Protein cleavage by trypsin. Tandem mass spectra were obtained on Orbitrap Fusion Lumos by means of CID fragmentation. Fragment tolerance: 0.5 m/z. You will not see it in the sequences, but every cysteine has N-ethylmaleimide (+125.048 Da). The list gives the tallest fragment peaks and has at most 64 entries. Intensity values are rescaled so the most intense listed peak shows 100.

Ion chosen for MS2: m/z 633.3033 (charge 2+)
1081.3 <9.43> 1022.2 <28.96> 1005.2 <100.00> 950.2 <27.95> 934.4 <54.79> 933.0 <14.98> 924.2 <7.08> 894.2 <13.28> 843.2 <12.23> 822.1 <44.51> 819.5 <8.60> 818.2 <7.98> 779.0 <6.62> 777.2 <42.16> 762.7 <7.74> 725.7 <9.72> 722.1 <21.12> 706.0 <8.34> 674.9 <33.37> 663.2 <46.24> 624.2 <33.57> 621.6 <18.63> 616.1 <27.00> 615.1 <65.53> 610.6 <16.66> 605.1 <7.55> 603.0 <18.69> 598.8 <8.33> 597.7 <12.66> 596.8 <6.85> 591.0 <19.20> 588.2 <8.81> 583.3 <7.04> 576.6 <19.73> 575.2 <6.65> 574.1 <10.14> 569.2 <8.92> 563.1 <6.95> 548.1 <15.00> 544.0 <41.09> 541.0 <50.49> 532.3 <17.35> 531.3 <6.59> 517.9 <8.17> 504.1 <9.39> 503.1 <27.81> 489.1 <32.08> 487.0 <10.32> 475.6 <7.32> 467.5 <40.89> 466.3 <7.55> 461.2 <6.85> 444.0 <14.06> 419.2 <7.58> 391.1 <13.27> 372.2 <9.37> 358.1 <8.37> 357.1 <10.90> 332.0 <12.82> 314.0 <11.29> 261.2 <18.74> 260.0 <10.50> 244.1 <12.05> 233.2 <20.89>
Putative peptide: ALMQFMGDQPK - very strong, 99%
Monoisotopic mass: 1264.5944 Da
Share of listed intensity explained: 31%
Taxon: Mus musculus
What each peak is:
- 444.0: b4
- 475.6: y8^2+
- 487.0: y4
- 541.0: y9^2+
- 544.0: y5
- 563.1: a5
- 591.0: b5
- 597.7: y10^2+
- 624.2: prec-H2O^2+
- 674.9: y6
- 722.1: b6
- 779.0: b7
- 822.1: y7
- 894.2: b8
- 950.2: y8
- 1022.2: b9
- 1081.3: y9